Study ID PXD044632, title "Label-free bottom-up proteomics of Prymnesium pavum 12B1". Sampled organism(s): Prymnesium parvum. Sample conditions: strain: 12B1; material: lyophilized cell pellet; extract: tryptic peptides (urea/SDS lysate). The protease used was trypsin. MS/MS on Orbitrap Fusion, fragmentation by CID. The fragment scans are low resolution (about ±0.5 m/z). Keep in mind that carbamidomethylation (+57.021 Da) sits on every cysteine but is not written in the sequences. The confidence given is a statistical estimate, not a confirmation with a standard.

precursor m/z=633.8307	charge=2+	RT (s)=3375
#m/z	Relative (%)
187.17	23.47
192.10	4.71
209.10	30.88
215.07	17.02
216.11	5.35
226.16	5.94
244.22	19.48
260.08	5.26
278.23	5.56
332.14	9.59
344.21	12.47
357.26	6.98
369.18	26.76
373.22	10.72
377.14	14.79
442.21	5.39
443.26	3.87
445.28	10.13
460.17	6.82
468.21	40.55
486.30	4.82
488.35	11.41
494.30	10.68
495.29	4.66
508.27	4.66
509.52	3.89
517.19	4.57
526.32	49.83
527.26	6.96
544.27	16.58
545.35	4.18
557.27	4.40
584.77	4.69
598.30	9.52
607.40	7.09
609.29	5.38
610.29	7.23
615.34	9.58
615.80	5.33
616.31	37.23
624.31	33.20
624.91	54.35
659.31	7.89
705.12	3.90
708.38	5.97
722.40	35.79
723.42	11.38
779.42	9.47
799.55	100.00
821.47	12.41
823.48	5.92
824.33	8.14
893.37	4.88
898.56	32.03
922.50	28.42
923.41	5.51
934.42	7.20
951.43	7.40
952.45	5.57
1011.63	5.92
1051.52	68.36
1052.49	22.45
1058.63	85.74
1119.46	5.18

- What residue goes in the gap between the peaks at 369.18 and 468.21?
  Here the gap is 99.03, a match for valine (V) with its residue mass of 99.07.

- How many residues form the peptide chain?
  11 amino acid residues.

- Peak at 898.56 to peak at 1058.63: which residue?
  The gap amounts to 160.07; the matching residue is cysteine (C) with carbamidomethylation at residue mass 160.03.

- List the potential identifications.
  AHCVPVDLISR, confident, 99%

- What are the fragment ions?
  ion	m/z
b2-NH3	192.10
b2	209.10
y2-H2O	244.22
y3-H2O	357.26
b3	369.18
b4	468.21
y4	488.35
y10²⁺	598.30
precursor-H2O²⁺	624.91
b7	779.42
y7	799.55
y8	898.56
y9	1058.63

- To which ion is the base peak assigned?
  m/z 799.55 is assigned as y7, that is, the last 7 residues (PVDLISR), charge 1+.

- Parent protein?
  Crinkler (CRN) family protein (AB1Y20_007406, A0AB34IUX1), residues 346 to 356; it is shared, with other genes numbering 1.